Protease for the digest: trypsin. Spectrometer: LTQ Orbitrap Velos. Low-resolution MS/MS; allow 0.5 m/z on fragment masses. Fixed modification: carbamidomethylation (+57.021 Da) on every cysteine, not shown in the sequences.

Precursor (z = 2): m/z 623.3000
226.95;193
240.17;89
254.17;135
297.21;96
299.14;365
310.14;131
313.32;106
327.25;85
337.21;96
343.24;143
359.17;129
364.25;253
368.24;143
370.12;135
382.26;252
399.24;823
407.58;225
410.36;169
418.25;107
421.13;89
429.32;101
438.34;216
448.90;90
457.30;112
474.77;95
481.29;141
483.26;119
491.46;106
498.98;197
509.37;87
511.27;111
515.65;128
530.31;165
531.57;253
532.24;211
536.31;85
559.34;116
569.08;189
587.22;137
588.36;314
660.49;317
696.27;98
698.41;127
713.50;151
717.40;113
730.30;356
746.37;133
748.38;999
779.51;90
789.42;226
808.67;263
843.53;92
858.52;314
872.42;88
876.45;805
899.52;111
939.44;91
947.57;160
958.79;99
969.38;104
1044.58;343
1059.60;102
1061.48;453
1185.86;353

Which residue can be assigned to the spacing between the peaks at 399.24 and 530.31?
The peaks are 131.07 apart, matching methionine (M) with residue mass 131.04.

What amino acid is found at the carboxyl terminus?
Arginine (R).

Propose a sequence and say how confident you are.
AINAQMSMSHR
Estimated confidence: 0.99

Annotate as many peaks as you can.
299.14 is b3, 370.12 is b4, 382.26 is y3-NH3, 399.24 is y3, 481.29 is b5-NH3, 530.31 is y4, 698.41 is b7-H2O, 748.38 is y6, 876.45 is y7, 947.57 is y8, 1061.48 is y9

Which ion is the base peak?
The ion y6 accounts for m/z 748.38: the last 6 residues (MSMSHR), charge 1+.

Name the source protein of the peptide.
Histone H2B (CGC20_37465, A0A3S7WUK6), residues 35 to 45; the same sequence is also encoded elsewhere (other genes: 2).